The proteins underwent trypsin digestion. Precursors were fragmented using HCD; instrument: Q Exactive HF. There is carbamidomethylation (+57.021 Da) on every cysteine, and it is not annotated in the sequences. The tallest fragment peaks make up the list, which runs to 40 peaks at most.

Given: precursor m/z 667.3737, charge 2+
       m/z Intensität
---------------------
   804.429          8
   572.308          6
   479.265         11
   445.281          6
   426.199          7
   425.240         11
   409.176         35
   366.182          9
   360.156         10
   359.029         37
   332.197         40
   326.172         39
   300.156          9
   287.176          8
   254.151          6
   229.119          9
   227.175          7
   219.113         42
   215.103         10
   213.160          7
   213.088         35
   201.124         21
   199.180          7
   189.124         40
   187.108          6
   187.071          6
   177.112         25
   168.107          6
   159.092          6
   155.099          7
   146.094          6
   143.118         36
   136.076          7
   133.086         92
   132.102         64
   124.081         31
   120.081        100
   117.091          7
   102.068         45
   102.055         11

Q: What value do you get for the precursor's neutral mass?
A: 1332.733 Da, found by subtracting 1.00728 from the m/z and multiplying the difference by 2.

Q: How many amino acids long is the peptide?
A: 12 residues in total.

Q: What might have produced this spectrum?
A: {"FALIFPDLVEGL": "confident, 99%"}

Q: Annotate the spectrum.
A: 102.055 is imm. E | 120.081 is imm. F | 132.102 is y_1 | 189.124 is y_2 | 219.113 is b_2 | 300.156 is y_3-H2O | 326.172 is internal PDL | 332.197 is b_3 | 360.156 is internal FPD | 425.240 is internal PDLV | 445.281 is b_4 | 804.429 is b_7